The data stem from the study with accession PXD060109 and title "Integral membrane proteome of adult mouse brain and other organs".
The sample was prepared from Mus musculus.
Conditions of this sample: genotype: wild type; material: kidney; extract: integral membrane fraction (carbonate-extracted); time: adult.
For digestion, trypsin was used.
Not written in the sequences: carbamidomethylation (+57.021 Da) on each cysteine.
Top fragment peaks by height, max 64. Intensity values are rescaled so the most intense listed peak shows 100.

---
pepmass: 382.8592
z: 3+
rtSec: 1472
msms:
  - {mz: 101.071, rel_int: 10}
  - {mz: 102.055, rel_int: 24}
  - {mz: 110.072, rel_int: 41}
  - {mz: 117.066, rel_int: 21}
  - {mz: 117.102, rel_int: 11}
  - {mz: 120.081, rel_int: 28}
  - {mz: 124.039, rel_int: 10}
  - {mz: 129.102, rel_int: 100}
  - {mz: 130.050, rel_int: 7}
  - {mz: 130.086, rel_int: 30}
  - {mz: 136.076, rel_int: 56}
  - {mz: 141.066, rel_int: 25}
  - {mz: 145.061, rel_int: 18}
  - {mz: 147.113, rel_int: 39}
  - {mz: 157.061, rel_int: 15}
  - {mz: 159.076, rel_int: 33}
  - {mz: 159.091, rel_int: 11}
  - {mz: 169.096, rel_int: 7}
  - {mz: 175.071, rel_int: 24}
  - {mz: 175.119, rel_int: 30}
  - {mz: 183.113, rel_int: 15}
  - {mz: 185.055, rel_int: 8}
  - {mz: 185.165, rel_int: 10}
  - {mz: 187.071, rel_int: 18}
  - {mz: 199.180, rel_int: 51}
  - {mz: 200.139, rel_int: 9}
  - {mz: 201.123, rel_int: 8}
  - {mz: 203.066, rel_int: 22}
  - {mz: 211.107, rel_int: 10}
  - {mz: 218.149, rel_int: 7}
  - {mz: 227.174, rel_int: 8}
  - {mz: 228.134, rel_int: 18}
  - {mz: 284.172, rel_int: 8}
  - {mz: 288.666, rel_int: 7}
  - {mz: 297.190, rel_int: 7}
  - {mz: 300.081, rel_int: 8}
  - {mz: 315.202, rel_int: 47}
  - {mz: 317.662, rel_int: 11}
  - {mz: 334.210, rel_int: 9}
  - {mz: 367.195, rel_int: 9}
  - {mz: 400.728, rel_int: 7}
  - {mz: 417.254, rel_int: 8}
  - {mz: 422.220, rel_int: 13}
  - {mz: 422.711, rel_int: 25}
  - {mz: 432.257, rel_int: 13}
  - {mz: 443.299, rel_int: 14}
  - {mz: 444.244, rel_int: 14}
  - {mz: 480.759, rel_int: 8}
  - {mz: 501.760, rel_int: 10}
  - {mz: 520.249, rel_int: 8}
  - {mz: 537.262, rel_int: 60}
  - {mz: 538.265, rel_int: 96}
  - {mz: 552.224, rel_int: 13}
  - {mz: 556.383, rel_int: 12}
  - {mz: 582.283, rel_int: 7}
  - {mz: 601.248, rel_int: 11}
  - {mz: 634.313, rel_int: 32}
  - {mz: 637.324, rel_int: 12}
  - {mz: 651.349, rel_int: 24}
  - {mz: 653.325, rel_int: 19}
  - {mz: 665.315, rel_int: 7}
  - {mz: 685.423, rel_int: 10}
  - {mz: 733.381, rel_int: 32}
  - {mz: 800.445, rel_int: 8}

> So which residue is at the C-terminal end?
K (lysine).

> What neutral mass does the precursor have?
Evaluating 3 × (m/z − 1.00728) gives 1145.556 Da.

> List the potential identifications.
GSDSDQ(deam)LKPAK - very strong

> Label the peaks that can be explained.
117.07 (a(2)) | 129.10 (y(1)-H2O) | 130.09 (y(1)-NH3) | 145.06 (b(2)) | 147.11 (y(1)) | 200.14 (y(2)-H2O) | 201.12 (y(2)-NH3) | 218.15 (y(2)) | 297.19 (y(3)-H2O) | 315.20 (y(3)) | 400.73 (y(7)^2) | 443.30 (y(4)) | 444.24 (y(8)^2) | 501.76 (y(9)^2) | 556.38 (y(5)) | 685.42 (y(6)) | 800.45 (y(7))

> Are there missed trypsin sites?
Count: 0.

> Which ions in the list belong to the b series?
b2.

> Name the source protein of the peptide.
Electron transfer flavoprotein-ubiquinone oxidoreductase, mitochondrial (Etfdh, Q921G7), residues 489 to 499.